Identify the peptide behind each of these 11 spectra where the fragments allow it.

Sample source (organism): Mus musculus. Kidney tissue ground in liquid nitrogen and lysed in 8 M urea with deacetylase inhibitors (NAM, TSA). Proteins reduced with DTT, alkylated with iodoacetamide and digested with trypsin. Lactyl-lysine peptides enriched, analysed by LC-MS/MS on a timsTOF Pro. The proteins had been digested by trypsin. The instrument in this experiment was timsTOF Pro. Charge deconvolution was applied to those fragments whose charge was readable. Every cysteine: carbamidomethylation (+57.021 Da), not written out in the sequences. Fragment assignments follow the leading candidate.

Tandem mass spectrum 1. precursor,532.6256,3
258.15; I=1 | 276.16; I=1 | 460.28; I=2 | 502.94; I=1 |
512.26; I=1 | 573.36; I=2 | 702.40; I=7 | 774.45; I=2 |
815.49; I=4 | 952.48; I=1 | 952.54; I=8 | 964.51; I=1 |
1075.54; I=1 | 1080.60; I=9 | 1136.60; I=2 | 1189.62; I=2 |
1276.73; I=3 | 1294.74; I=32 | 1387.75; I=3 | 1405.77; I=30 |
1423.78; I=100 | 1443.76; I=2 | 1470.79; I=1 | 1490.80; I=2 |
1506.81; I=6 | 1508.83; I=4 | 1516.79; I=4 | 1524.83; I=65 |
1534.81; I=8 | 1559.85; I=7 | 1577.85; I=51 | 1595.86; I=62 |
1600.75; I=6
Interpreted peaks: y2 +EK (276.16); y4 +AL (460.28); y5 +L (573.36); y6 +E (702.40); y7 +I (815.49); y8 +H (952.54); y9 +Q (1080.60); y10 +K[hydroxyisobutyryl] (1294.74); y11 +E (1423.78); y12 +T (1524.83); b8^2 (512.26); b9 +L (1136.60); y2-18 (258.15); y10-18 (1276.73); y11-18 (1405.77); y12-18 (1506.81); b10-18 (1189.62); prec (1595.86)
Proposed peptides:
1. ATEK[hydroxyisobutyryl]QHIELALEK: fairly confident, 90%

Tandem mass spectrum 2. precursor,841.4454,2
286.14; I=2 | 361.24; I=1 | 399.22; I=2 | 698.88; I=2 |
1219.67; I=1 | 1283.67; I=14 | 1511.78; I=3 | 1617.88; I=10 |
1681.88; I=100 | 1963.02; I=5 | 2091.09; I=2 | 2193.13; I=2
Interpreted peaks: y2 +K[hydroxyisobutyryl]K (361.24); y10 (1283.67); y11^2 +I (698.88); y12 +D (1511.78); b3 +AVD (286.14); b4 +I (399.22); y10-64 (1219.67); prec (1681.88)
Proposed peptides:
1. AVDIPHM[Oxidation]DIEALK[hydroxyisobutyryl]K: doubtful, 35%

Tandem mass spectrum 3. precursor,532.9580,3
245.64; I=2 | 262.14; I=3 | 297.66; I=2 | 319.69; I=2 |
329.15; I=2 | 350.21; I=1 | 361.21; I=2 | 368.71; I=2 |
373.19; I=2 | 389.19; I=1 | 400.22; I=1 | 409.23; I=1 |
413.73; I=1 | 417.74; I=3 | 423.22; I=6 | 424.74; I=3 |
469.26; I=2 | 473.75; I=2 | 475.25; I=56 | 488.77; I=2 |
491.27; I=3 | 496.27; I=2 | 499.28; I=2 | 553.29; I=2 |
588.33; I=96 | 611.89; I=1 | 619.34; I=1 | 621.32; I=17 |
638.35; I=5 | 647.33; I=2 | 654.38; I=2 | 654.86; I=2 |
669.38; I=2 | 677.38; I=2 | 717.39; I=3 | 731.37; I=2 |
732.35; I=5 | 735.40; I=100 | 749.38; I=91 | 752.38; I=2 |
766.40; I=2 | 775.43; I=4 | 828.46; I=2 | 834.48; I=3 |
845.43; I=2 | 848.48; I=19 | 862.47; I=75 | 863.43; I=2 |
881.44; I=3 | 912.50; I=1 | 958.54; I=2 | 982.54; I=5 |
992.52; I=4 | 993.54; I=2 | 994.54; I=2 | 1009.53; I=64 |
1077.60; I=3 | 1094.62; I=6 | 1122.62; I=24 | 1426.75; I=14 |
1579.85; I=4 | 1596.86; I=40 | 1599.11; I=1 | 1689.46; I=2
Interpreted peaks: y2 +DK (262.14); y3 +V (361.21); y5 +GG (475.25); y6 +L (588.33); y7 +F (735.40); y8 +I (848.48); y8^2 (424.74); y9^2 +Q (488.77); y11^2 +YK[hydroxyisobutyryl] (677.38); b4 (621.32); b5 +Q (749.38); b6 +I (862.47); b7 +F (1009.53); b8 +L (1122.62); y4-18 (400.22); y7-18 (717.39); y9-18 (958.54); b3-18 (389.19); b5-18 (731.37); b5-17 (732.35); b6-17 (845.43); b6-17^2 (423.22); b7-17 (992.52); b7-18^2 (496.27); b8-17^2 (553.29); a6 (834.48); a8 (1094.62); prec (1596.86); internal-GGVD (329.15); internal-YK[hydroxyisobutyryl]QI (619.34)
Proposed peptides:
1. DKYK[hydroxyisobutyryl]QIFLGGVDK: fairly confident, 85%

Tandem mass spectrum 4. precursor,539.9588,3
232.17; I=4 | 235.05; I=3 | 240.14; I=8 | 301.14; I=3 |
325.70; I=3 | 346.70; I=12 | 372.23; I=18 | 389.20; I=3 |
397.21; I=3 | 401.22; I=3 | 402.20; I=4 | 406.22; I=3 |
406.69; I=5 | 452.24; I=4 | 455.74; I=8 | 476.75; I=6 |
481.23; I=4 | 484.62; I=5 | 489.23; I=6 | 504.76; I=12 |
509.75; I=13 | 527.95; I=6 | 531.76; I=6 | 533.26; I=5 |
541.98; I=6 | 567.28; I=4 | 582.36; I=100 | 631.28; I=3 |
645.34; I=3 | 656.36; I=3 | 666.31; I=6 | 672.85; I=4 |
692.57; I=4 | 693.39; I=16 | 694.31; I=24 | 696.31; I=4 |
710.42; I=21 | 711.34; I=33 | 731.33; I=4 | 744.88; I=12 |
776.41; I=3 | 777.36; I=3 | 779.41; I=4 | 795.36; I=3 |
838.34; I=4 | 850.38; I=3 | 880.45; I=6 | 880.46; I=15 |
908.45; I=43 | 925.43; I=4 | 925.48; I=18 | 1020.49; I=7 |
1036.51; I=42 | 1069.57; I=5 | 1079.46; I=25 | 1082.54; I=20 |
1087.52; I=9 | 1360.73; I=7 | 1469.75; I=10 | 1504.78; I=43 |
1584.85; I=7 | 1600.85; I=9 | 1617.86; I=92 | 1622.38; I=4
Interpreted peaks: y3 +PQK (372.23); y5 +PL (582.36); y6 +Q (710.42); y12 (1504.78); b6 (694.31); b7 +K[hydroxyisobutyryl] (908.45); b8 +Q (1036.51); b9^2 +P (567.28); y6-17 (693.39); b8-18^2 (509.75); prec (1617.86)
Proposed peptides:
1. IEEHNAK[hydroxyisobutyryl]QPLPQK: fairly confident, 90%

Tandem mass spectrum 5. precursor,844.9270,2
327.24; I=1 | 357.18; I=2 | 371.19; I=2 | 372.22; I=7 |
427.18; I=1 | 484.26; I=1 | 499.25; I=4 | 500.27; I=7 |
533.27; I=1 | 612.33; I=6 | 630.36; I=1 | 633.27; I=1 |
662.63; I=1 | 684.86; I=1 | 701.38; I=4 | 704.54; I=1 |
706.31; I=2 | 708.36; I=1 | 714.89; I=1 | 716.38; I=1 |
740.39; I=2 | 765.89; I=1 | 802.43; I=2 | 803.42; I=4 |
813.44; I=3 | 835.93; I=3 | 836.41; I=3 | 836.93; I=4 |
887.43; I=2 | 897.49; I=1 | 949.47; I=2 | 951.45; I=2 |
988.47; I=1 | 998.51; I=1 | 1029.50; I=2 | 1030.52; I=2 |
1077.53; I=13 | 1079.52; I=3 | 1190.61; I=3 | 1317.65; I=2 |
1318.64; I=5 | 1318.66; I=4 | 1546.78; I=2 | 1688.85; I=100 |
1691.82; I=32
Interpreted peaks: y3 +PQK (372.22); y5 +K[Lactyl]E (701.38); y6 +T (802.43); y7 +M[Oxidation] (949.47); y8 +Q (1077.53); y9 +I (1190.61); y10 +Q (1318.66); y11^2 +L (716.38); y12 +D (1546.78); b4 (371.19); b5 +Q (499.25); b6 +I (612.33); b7 +Q (740.39); b8 +M[Oxidation] (887.43); b9 +T (988.47); b11 +K[Lactyl]E (1317.65); prec-18^2 (835.93); prec-17^2 (836.41); prec (1688.85); internal-DLQ (357.18)
Proposed peptides:
1. AADLQIQM[Oxidation]TK[Lactyl]EPQK: leaning, 75%

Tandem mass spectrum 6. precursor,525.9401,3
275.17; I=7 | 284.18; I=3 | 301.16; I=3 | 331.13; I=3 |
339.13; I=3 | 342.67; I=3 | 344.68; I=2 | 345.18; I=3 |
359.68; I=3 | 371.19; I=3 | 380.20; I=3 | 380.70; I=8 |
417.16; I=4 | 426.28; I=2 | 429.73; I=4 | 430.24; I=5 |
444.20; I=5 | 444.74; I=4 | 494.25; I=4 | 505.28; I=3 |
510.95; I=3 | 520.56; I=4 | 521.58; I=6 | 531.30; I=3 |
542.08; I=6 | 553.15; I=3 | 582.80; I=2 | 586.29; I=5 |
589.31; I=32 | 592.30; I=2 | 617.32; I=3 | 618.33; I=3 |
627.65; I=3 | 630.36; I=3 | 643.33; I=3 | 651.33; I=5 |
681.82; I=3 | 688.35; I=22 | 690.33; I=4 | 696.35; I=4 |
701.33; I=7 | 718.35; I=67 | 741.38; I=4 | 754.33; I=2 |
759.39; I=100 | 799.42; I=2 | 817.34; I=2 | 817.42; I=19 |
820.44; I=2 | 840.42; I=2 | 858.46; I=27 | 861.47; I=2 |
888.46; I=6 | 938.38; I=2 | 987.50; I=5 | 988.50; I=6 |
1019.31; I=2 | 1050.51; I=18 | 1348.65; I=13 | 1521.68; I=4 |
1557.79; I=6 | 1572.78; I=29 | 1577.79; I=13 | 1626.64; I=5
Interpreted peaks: y2 +QK (275.17); y4 +WQ (589.31); y5 +E (718.35); y5^2 (359.68); y6 +V (817.42); y7 +A (888.46); y7^2 (444.74); b5 (688.35); b5^2 (344.68); b6 +A (759.39); b6^2 (380.20); b7 +V (858.46); b7^2 (429.73); b8 +E (987.50); b8^2 (494.25); b10^2 +WQ (651.33); y5-17 (701.33); y6-18 (799.42); b6-18 (741.38); internal-KES (345.18); internal-ESEA (417.16); b8 isotope (988.50)
Proposed peptides:
1. K[hydroxyisobutyryl]KESEAVEWQQK: doubtful, 20%
2. KK[hydroxyisobutyryl]ESEAVEWQQK: doubtful, 20%

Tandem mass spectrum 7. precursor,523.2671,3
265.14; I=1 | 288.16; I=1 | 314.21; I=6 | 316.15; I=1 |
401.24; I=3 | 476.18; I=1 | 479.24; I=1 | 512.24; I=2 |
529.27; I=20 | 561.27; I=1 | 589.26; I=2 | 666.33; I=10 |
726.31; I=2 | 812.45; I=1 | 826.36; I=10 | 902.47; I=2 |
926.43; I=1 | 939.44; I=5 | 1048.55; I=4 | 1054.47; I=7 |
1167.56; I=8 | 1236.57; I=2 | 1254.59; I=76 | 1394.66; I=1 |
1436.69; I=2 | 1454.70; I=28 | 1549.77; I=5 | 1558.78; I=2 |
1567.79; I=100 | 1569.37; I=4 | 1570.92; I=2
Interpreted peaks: y4 (529.27); y4^2 (265.14); y5 +H (666.33); y6 +C (826.36); y7 +I (939.44); y8 +D (1054.47); y9 +L (1167.56); y10 +S (1254.59); y11 +K[Lactyl] (1454.70); b2 +LK[Lactyl] (314.21); b3 +S (401.24); b7 (902.47); y4-17 (512.24); y10-18 (1236.57); y11-18 (1436.69); prec (1567.79); internal-SLD (316.15)
Proposed peptides:
1. LK[Lactyl]SLDICHPQER: leaning, 75%

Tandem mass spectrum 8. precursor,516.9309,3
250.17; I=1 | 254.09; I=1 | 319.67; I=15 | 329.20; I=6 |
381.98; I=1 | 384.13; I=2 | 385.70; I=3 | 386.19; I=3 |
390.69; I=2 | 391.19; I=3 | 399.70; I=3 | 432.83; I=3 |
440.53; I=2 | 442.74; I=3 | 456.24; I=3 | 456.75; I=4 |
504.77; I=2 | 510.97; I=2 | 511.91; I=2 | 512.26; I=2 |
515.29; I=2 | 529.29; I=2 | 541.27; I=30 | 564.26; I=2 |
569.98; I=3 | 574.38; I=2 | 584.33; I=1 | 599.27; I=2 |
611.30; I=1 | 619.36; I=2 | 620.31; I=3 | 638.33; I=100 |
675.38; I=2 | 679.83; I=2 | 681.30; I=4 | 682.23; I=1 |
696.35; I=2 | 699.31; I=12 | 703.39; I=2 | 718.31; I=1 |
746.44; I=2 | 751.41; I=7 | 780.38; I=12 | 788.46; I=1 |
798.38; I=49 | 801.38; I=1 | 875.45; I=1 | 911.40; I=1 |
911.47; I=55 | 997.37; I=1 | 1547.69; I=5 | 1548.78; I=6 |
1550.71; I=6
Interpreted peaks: y3 +GPR (329.20); y5 +PD (541.27); y6 +P (638.33); y6^2 (319.67); y7 +L (751.41); b3 +DHM (384.13); b5 +K[hydroxyisobutyryl]T (699.31); b6 +V (798.38); b6^2 (399.70); b7 +L (911.47); b7^2 (456.24); b8^2 +P (504.77); y6-18 (620.31); b5-18 (681.30); b6-18 (780.38); b6-18^2 (390.69); prec (1548.78)
Proposed peptides:
1. DHMK[hydroxyisobutyryl]TVLPPDGPR: fairly confident, 90%

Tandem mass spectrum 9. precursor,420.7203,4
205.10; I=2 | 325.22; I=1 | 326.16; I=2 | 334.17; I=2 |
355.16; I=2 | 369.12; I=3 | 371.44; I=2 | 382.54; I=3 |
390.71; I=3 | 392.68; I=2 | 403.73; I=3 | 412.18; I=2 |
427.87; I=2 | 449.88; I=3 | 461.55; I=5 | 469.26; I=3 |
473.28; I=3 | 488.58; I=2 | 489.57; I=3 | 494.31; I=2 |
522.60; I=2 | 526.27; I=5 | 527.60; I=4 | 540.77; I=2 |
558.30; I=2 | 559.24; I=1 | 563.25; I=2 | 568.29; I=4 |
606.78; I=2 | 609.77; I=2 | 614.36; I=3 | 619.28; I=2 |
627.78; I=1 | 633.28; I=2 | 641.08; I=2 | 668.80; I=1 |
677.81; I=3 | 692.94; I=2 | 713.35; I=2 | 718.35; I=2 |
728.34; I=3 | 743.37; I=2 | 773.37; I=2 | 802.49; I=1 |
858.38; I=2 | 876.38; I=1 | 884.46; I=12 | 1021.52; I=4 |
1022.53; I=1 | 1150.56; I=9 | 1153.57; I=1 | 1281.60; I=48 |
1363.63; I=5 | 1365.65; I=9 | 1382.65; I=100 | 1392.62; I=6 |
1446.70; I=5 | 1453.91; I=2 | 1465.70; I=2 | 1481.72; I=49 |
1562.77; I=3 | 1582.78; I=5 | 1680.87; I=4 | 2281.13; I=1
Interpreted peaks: y4 (469.26); y5 +G (526.27); y8 +SAK[Lactyl] (884.46); y9 +H (1021.52); y10 +E (1150.56); y11 +M (1281.60); y11^3 (427.87); y12 +T (1382.65); y12^3 (461.55); y13 +V (1481.72); y14^3 +V (527.60); y7-17^2 (390.71); y14-18 (1562.77)
Proposed peptides:
1. VVVTMEHSAK[Lactyl]GNAHK: leaning, 75%

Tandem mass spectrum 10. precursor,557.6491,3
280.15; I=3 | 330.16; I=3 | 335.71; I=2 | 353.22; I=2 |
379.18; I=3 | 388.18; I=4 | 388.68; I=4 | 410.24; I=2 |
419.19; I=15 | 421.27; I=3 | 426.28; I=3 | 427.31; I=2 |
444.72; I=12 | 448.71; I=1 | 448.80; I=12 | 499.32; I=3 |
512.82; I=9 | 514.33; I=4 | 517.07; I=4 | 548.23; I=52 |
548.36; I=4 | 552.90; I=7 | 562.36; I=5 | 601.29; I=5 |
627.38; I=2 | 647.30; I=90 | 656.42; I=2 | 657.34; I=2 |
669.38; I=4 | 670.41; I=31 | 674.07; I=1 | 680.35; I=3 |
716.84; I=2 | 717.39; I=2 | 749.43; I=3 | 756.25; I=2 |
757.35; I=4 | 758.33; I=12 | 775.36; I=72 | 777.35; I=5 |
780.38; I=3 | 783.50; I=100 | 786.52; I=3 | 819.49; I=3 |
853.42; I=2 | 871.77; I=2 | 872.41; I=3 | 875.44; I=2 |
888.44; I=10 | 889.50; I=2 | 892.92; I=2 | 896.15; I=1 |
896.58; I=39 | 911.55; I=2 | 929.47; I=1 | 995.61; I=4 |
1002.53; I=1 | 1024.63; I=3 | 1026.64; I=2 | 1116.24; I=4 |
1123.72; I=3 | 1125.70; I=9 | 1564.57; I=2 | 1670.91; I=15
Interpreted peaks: y3 +DER (419.19); y4 +E (548.23); y5 +V (647.30); y6 +Q (775.36); y6^2 (388.18); y7 +L (888.44); y7^2 (444.72); b5 (670.41); b5^2 (335.71); b6 +L (783.50); b7 +L (896.58); b7^2 (448.80); b8 +Q (1024.63); b8^2 (512.82); b9 +V (1123.72); b9^2 (562.36); y6-18 (757.35); y6-17 (758.33); y6-18^2 (379.18)
Proposed peptides:
1. K[hydroxyisobutyryl]LKDVLLQVEDER: leaning, 75%
2. KLK[hydroxyisobutyryl]DVLLQVEDER: doubtful, 10%

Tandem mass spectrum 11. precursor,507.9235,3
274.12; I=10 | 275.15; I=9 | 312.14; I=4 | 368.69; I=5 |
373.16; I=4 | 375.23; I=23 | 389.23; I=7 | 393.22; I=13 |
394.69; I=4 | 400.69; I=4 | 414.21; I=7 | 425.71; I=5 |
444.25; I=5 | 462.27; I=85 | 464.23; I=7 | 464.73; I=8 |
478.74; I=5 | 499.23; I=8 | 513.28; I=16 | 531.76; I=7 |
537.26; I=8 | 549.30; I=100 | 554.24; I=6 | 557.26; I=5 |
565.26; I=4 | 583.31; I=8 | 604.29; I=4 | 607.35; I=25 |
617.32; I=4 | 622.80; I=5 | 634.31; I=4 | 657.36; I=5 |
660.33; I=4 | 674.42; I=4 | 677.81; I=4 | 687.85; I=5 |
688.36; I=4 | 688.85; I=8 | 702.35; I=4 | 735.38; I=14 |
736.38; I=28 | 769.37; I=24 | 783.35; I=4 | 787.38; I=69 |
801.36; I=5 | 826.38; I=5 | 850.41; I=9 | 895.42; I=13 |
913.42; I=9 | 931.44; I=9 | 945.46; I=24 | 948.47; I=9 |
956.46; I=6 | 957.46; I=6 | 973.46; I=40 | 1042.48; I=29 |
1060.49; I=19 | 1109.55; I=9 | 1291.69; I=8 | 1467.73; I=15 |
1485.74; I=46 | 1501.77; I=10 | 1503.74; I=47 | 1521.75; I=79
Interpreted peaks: y3 +LSR (375.23); y4 +S (462.27); y5 +S (549.30); y5^2 (275.15); y6 +W (735.38); y7 +D (850.41); y7^2 (425.71); b6 (787.38); b7 +W (973.46); b8 +S (1060.49); y4-18 (444.25); y11-18^2 (687.85); b4-18 (583.31); b6-18 (769.37); b8-18 (1042.48); b9-18^2 (565.26); a7 (945.46); prec (1521.75)
Proposed peptides:
1. EK[hydroxyisobutyryl]EKADWSSLSR: doubtful, 20%
2. EKEK[hydroxyisobutyryl]ADWSSLSR: doubtful, 20%